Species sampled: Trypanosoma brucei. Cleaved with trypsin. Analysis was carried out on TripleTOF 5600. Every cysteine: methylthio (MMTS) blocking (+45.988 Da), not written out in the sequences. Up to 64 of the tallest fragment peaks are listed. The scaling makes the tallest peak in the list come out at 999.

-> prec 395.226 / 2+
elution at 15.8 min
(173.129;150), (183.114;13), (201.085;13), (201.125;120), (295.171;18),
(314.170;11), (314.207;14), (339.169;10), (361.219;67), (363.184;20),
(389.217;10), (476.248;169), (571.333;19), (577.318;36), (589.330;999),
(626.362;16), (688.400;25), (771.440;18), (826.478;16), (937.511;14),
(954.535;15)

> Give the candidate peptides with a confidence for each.
TVLDSVR (99%)

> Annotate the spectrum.
a(2)+ 173.129 | b(2)-H2O+ 183.114 | b(2)+ 201.125 | y(5)++ 295.171 | b(3)+ 314.207 | y(3)+ 361.219 | y(4)+ 476.248 | y(5)+ 589.330 | y(6)+ 688.400